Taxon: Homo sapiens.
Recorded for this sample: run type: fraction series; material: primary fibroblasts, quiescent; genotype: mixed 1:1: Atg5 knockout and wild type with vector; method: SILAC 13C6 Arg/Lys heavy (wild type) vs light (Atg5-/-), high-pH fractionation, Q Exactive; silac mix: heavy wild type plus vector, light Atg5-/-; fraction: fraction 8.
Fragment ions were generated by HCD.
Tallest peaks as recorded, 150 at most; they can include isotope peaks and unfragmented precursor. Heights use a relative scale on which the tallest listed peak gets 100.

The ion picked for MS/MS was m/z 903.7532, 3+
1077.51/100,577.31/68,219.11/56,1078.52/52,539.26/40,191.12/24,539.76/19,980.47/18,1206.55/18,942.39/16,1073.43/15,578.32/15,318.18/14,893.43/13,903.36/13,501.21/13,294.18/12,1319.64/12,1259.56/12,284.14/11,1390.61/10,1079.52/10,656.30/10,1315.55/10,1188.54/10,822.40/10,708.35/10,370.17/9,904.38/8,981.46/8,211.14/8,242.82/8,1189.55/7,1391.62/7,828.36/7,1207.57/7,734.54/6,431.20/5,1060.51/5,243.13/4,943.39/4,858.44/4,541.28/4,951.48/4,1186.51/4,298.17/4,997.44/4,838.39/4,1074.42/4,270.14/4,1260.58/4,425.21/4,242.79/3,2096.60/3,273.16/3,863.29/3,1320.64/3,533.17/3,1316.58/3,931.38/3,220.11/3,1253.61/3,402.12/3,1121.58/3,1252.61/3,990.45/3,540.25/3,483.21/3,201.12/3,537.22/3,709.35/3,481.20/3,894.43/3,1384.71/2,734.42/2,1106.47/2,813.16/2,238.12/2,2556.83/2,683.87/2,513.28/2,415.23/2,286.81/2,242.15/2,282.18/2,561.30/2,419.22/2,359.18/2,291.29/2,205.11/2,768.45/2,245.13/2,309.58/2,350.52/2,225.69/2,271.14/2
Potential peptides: {"AFVPISGWN[Deamidated]GDNMLEPSANMPWFK": "favoured", "AFVPISGWNGDN[Deamidated]MLEPSANMPWFK": "outside chance"}
The doubt is over which residue is modified.
Ions assigned, assuming the first:
| m/z | ion |
|---|---|
| 1077.51 | y9 |
| 577.31 | y4 |
| 219.11 | b2 |
| 1078.52 | y9 isotope |
| 539.26 | y9^2+ |
| 191.12 | a2 |
| 539.76 | y9^2+ isotope |
| 980.47 | y8 |
| 1206.55 | y10 |
| 578.32 | y4 isotope |
| 318.18 | b3 |
| 893.43 | y7 |
| 501.21 | internal PSANM |
| 294.18 | y2 |
| 1319.64 | y11 |
| 1259.56 | b12 |
| 284.14 | internal PW |
| 1390.61 | b13 |
| 1079.52 | y9 2nd isotope |
| 656.30 | internal PISGWN[Deamidated] |
| 1188.54 | y10-18 |
| 822.40 | y6 |
| 708.35 | y5 |
| 370.17 | internal PSAN |
| 211.14 | internal PI |
| 1391.62 | b13 isotope |
| 431.20 | internal PWF |
| 243.13 | internal LE |
| 858.44 | b8 |
| 541.28 | internal PISGW |
| 298.17 | internal PIS |
| 1260.58 | b12 isotope |
| 1320.64 | y11 isotope |
| 220.11 | b2 isotope |
| 402.12 | internal N[Deamidated]GDN |
| 201.12 | internal IS |
| 415.23 | b4 |
| 359.18 | internal NML |
| 245.13 | internal ML |